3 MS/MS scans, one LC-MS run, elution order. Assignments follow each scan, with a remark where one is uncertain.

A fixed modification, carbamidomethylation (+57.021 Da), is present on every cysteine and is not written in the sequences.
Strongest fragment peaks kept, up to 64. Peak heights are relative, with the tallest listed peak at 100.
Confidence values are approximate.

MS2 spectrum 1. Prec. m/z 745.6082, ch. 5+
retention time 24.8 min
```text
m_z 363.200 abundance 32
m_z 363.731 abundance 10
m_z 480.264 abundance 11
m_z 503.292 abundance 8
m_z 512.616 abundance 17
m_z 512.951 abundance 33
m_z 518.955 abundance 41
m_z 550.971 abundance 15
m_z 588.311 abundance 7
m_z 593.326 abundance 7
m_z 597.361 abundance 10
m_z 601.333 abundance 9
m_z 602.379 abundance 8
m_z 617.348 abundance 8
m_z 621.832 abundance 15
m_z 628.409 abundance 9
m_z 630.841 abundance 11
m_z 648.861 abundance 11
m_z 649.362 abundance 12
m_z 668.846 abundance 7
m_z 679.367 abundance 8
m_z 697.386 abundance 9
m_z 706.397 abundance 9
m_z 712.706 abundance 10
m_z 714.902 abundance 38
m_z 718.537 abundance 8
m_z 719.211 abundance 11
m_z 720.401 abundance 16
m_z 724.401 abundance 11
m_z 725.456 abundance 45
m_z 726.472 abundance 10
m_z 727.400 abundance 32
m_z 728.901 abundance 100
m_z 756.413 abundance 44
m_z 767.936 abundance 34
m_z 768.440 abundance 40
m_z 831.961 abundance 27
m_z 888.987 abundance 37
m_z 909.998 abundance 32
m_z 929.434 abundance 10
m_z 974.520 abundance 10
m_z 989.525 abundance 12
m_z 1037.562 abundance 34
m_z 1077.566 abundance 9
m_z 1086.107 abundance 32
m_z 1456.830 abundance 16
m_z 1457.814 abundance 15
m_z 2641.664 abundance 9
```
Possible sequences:
- EKPRVQEKQHPVPPPAQ(deam)NQNQVRSPGAPGPLTLK - 0.65
- EKPRVQEKQHPVPPPAQNQNQVRSPGAPGPLTLK isolated at M+1 - 0.20
A deamidated peptide is hard to tell from a heavier isotope of the unmodified one.
Peak assignments (best match):
```text
m_z 363.200 abundance 32 assignment int PPPA
m_z 363.731 abundance 10 assignment unknown
m_z 480.264 abundance 11 assignment unknown
m_z 503.292 abundance 8 assignment unknown
m_z 512.616 abundance 17 assignment unknown
m_z 512.951 abundance 33 assignment unknown
m_z 518.955 abundance 41 assignment unknown
m_z 550.971 abundance 15 assignment b14 3+
m_z 588.311 abundance 7 assignment unknown
m_z 593.326 abundance 7 assignment unknown
m_z 597.361 abundance 10 assignment unknown
m_z 601.333 abundance 9 assignment unknown
m_z 602.379 abundance 8 assignment unknown
m_z 617.348 abundance 8 assignment unknown
m_z 621.832 abundance 15 assignment b10-H2O 2+
m_z 628.409 abundance 9 assignment unknown
m_z 630.841 abundance 11 assignment b10 2+
m_z 648.861 abundance 11 assignment unknown
m_z 649.362 abundance 12 assignment unknown
m_z 668.846 abundance 7 assignment unknown
m_z 679.367 abundance 8 assignment b11 2+
m_z 697.386 abundance 9 assignment unknown
m_z 706.397 abundance 9 assignment unknown
m_z 712.706 abundance 10 assignment unknown
m_z 714.902 abundance 38 assignment unknown
m_z 718.537 abundance 8 assignment unknown
m_z 719.211 abundance 11 assignment unknown
m_z 720.401 abundance 16 assignment unknown
m_z 724.401 abundance 11 assignment unknown
m_z 725.456 abundance 45 assignment y7
m_z 726.472 abundance 10 assignment unknown
m_z 727.400 abundance 32 assignment unknown
m_z 728.901 abundance 100 assignment b12 2+
m_z 756.413 abundance 44 assignment unknown
m_z 767.936 abundance 34 assignment y15 2+
m_z 768.440 abundance 40 assignment y15 2+ M+1
m_z 831.961 abundance 27 assignment y16 2+
m_z 888.987 abundance 37 assignment y17 2+
m_z 909.998 abundance 32 assignment b16 2+
m_z 929.434 abundance 10 assignment unknown
m_z 974.520 abundance 10 assignment b17 2+
m_z 989.525 abundance 12 assignment unknown
m_z 1037.562 abundance 34 assignment y20 2+
m_z 1077.566 abundance 9 assignment y21-NH3 2+
m_z 1086.107 abundance 32 assignment unknown
m_z 1456.830 abundance 16 assignment unknown
m_z 1457.814 abundance 15 assignment unknown
m_z 2641.664 abundance 9 assignment unknown
```

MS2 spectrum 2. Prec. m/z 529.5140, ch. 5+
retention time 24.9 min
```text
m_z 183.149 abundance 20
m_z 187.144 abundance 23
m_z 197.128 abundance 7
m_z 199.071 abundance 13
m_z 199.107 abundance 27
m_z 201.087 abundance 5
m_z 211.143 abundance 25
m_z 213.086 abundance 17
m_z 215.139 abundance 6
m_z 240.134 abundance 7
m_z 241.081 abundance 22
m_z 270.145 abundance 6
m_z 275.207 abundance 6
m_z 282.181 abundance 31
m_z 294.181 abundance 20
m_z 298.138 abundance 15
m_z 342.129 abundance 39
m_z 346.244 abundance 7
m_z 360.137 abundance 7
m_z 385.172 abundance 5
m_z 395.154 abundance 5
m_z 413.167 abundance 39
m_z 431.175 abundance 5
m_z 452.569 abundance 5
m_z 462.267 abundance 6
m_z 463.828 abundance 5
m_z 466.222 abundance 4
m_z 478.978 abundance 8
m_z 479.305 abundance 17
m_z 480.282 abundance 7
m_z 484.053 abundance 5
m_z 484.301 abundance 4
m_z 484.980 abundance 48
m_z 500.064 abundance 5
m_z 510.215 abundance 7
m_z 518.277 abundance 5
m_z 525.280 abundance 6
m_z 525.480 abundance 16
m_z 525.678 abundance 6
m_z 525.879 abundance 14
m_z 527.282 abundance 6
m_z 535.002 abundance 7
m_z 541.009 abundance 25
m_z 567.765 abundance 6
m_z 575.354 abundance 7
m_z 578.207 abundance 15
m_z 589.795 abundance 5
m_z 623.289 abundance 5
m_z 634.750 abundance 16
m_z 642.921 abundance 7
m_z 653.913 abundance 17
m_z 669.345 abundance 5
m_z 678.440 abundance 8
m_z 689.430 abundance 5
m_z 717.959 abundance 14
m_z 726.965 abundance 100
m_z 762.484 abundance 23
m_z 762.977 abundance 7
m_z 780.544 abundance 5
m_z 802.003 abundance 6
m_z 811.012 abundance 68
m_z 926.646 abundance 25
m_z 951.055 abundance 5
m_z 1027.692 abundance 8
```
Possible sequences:
- (ac)-SETAPLAPTIPAPAEKTPVKKKAKK - 0.90
Theoretical neutral mass: 2642.5371 Da
Peak assignments:
```text
m_z 183.149 abundance 20 assignment int PL-CO
m_z 187.144 abundance 23 assignment int TI-CO
m_z 197.128 abundance 7 assignment int PV
m_z 199.071 abundance 13 assignment unknown
m_z 199.107 abundance 27 assignment int PT
m_z 201.087 abundance 5 assignment int AE
m_z 211.143 abundance 25 assignment int PL
m_z 213.086 abundance 17 assignment unknown
m_z 215.139 abundance 6 assignment int TI
m_z 240.134 abundance 7 assignment int APA
m_z 241.081 abundance 22 assignment b2-H2O
m_z 270.145 abundance 6 assignment int TAP
m_z 275.207 abundance 6 assignment y2
m_z 282.181 abundance 31 assignment int APL
m_z 294.181 abundance 20 assignment unknown
m_z 298.138 abundance 15 assignment int PAE
m_z 342.129 abundance 39 assignment b3-H2O
m_z 346.244 abundance 7 assignment y3
m_z 360.137 abundance 7 assignment b3
m_z 385.172 abundance 5 assignment unknown
m_z 395.154 abundance 5 assignment unknown
m_z 413.167 abundance 39 assignment b4-H2O
m_z 431.175 abundance 5 assignment b4
m_z 452.569 abundance 5 assignment unknown
m_z 462.267 abundance 6 assignment unknown
m_z 463.828 abundance 5 assignment y8 2+
m_z 466.222 abundance 4 assignment unknown
m_z 478.978 abundance 8 assignment unknown
m_z 479.305 abundance 17 assignment unknown
m_z 480.282 abundance 7 assignment int PLAPT
m_z 484.053 abundance 5 assignment unknown
m_z 484.301 abundance 4 assignment unknown
m_z 484.980 abundance 48 assignment y13 3+
m_z 500.064 abundance 5 assignment unknown
m_z 510.215 abundance 7 assignment b5-H2O
m_z 518.277 abundance 5 assignment unknown
m_z 525.280 abundance 6 assignment unknown
m_z 525.480 abundance 16 assignment unknown
m_z 525.678 abundance 6 assignment unknown
m_z 525.879 abundance 14 assignment unknown
m_z 527.282 abundance 6 assignment int PAEKT
m_z 535.002 abundance 7 assignment unknown
m_z 541.009 abundance 25 assignment y15 3+
m_z 567.765 abundance 6 assignment unknown
m_z 575.354 abundance 7 assignment unknown
m_z 578.207 abundance 15 assignment unknown
m_z 589.795 abundance 5 assignment unknown
m_z 623.289 abundance 5 assignment unknown
m_z 634.750 abundance 16 assignment unknown
m_z 642.921 abundance 7 assignment y11 2+
m_z 653.913 abundance 17 assignment unknown
m_z 669.345 abundance 5 assignment unknown
m_z 678.440 abundance 8 assignment y12 2+
m_z 689.430 abundance 5 assignment unknown
m_z 717.959 abundance 14 assignment y13-H2O 2+
m_z 726.965 abundance 100 assignment y13 2+
m_z 762.484 abundance 23 assignment y14 2+
m_z 762.977 abundance 7 assignment unknown
m_z 780.544 abundance 5 assignment unknown
m_z 802.003 abundance 6 assignment y15-H2O 2+
m_z 811.012 abundance 68 assignment y15 2+
m_z 926.646 abundance 25 assignment y8
m_z 951.055 abundance 5 assignment unknown
m_z 1027.692 abundance 8 assignment y9
```

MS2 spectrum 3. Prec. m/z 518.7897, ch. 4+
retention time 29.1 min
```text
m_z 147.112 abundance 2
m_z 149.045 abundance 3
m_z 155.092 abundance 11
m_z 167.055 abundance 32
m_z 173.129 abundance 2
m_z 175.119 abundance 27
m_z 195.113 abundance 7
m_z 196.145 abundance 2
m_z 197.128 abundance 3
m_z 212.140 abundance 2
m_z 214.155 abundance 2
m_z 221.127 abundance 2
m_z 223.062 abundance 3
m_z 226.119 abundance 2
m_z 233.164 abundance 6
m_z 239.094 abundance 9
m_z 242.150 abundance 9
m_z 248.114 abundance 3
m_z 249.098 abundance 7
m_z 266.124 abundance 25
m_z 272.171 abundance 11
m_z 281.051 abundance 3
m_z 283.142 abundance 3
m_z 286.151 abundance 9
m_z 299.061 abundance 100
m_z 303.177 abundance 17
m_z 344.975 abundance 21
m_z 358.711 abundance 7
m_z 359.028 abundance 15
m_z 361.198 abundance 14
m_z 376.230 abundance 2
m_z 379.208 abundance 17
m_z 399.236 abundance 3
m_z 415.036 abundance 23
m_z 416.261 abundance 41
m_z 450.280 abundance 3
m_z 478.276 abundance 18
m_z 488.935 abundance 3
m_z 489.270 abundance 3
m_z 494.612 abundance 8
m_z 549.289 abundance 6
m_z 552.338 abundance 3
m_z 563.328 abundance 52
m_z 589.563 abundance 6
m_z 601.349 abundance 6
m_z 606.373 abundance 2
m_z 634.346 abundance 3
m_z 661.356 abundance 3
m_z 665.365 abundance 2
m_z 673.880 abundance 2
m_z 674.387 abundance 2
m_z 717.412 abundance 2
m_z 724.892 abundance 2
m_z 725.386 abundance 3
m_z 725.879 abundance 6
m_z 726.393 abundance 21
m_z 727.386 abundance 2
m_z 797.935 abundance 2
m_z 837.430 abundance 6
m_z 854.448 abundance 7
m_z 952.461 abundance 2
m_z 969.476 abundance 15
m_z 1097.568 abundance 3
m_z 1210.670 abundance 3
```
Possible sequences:
- HQLVKQQLKDQYFLQR - 0.99
Theoretical neutral mass: 2071.1327 Da
Peak assignments:
```text
m_z 147.112 abundance 2 assignment unknown
m_z 149.045 abundance 3 assignment unknown
m_z 155.092 abundance 11 assignment unknown
m_z 167.055 abundance 32 assignment unknown
m_z 173.129 abundance 2 assignment unknown
m_z 175.119 abundance 27 assignment y1
m_z 195.113 abundance 7 assignment unknown
m_z 196.145 abundance 2 assignment unknown
m_z 197.128 abundance 3 assignment unknown
m_z 212.140 abundance 2 assignment unknown
m_z 214.155 abundance 2 assignment int QL-CO
m_z 221.127 abundance 2 assignment unknown
m_z 223.062 abundance 3 assignment unknown
m_z 226.119 abundance 2 assignment unknown
m_z 233.164 abundance 6 assignment unknown
m_z 239.094 abundance 9 assignment unknown
m_z 242.150 abundance 9 assignment int QL
m_z 248.114 abundance 3 assignment b2-H2O
m_z 249.098 abundance 7 assignment b2-NH3
m_z 266.124 abundance 25 assignment b2
m_z 272.171 abundance 11 assignment unknown
m_z 281.051 abundance 3 assignment unknown
m_z 283.142 abundance 3 assignment unknown
m_z 286.151 abundance 9 assignment y2-NH3
m_z 299.061 abundance 100 assignment unknown
m_z 303.177 abundance 17 assignment y2
m_z 344.975 abundance 21 assignment unknown
m_z 358.711 abundance 7 assignment b6-H2O 2+
m_z 359.028 abundance 15 assignment unknown
m_z 361.198 abundance 14 assignment b3-H2O
m_z 376.230 abundance 2 assignment unknown
m_z 379.208 abundance 17 assignment b3
m_z 399.236 abundance 3 assignment y3-NH3
m_z 415.036 abundance 23 assignment unknown
m_z 416.261 abundance 41 assignment y3
m_z 450.280 abundance 3 assignment a4
m_z 478.276 abundance 18 assignment b4
m_z 488.935 abundance 3 assignment unknown
m_z 489.270 abundance 3 assignment unknown
m_z 494.612 abundance 8 assignment unknown
m_z 549.289 abundance 6 assignment y8 2+
m_z 552.338 abundance 3 assignment b9 2+
m_z 563.328 abundance 52 assignment y4
m_z 589.563 abundance 6 assignment unknown
m_z 601.349 abundance 6 assignment unknown
m_z 606.373 abundance 2 assignment b5
m_z 634.346 abundance 3 assignment unknown
m_z 661.356 abundance 3 assignment unknown
m_z 665.365 abundance 2 assignment b11-NH3 2+
m_z 673.880 abundance 2 assignment b11 2+
m_z 674.387 abundance 2 assignment b11 2+ M+1
m_z 717.412 abundance 2 assignment unknown
m_z 724.892 abundance 2 assignment unknown
m_z 725.386 abundance 3 assignment unknown
m_z 725.879 abundance 6 assignment unknown
m_z 726.393 abundance 21 assignment y5
m_z 727.386 abundance 2 assignment unknown
m_z 797.935 abundance 2 assignment y12 2+
m_z 837.430 abundance 6 assignment y6-NH3
m_z 854.448 abundance 7 assignment y6
m_z 952.461 abundance 2 assignment unknown
m_z 969.476 abundance 15 assignment y7
m_z 1097.568 abundance 3 assignment y8
m_z 1210.670 abundance 3 assignment unknown
```

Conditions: The sample was sourced from Homo sapiens. Conditions of this sample: clinical group: rheumatoid arthritis; material: CD14+ monocytes; method: LC-MS/MS Q Exactive. The peptides result from digestion with trypsin. Fragmentation used: HCD.